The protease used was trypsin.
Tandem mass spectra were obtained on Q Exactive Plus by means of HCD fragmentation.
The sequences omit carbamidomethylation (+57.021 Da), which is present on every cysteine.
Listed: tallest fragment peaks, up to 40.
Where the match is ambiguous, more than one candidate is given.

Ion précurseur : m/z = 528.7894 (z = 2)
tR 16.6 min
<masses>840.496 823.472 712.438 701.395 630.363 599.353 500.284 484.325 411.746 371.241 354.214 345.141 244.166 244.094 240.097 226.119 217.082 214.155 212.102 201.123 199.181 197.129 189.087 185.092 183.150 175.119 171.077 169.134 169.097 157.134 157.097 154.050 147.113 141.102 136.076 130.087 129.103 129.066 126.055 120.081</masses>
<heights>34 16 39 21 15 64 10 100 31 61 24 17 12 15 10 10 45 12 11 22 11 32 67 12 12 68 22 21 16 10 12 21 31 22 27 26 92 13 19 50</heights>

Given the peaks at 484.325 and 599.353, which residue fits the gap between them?
Gap of 115.028 observed, consistent with residue mass 115.027 for aspartate (D).

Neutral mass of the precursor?
In daltons, 1055.564, from (m/z − 1.00728) × 2.

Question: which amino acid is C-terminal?
Arginine [R].

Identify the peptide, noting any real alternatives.
SEQLDLPVR, very high

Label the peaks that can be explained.
169.13 is int PV-CO; 175.12 is y1; 189.09 is a2; 197.13 is int PV; 217.08 is b2; 345.14 is b3; 354.21 is y3-NH3; 371.24 is y3; 411.75 is y7-H2O^2; 484.33 is y4; 599.35 is y5; 712.44 is y6; 823.47 is y7-NH3; 840.50 is y7

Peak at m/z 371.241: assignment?
The peak at m/z 371.241 belongs to y3, i.e. the last 3 residues (PVR), charge 1+.

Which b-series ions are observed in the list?
b2 and b3.